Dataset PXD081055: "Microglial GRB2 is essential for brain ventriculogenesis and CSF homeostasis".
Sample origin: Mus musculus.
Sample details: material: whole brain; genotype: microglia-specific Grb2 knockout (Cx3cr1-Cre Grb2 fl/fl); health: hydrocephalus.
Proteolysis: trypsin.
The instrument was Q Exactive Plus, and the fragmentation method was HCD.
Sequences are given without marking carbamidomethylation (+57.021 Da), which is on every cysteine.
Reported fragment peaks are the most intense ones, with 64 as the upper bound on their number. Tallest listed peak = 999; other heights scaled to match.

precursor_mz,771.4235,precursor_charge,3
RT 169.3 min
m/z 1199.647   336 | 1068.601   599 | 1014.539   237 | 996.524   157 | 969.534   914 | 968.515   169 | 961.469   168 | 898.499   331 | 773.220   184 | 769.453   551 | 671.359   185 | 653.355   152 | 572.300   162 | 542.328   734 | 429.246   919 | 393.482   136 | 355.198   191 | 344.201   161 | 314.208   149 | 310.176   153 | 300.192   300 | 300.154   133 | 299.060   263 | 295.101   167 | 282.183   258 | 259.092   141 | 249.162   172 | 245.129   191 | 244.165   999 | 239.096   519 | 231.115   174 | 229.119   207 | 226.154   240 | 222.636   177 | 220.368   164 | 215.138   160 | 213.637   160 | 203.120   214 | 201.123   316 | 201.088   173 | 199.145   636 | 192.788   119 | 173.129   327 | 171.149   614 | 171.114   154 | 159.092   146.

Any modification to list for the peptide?
No, nothing to report.

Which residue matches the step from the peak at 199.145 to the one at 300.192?
The difference is 101.047, which corresponds to threonine (T), residue mass 101.048.

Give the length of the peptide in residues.
It has 21 residues.

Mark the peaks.
  244.165 y_2+
  429.246 y_4+
  542.328 y_5+
  769.453 y_7+
  898.499 y_8+
  969.534 y_9+
  1068.601 y_10+
  1199.647 y_11+
  199.145 b_2+
  300.192 b_3+
  1014.539 b_9+
  226.154 y_2-H2O+
  355.198 y_3-NH3+
  282.183 b_3-H2O+
  171.149 a_2+
  171.114 internal-VA
  173.129 internal-VT-CO
  201.088 internal-AE
  201.123 internal-VT
  203.120 internal-VM-CO
  231.115 internal-VM
  245.129 internal-PF
  259.092 internal-EE
  300.154 internal-VAE
  314.208 internal-TVL

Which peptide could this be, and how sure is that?
VVTVLEEPFVMVAENILGQPK
Certainty: 0.99

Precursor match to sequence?
Theoretical m/z = 771.4239, thus error = -0.5 ppm.

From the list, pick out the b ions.
b2, b3 and b9.

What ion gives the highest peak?
The peak at m/z 244.165 is y_2+: the last 2 residues (PK), charge 1+.

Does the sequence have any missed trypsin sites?
None were missed.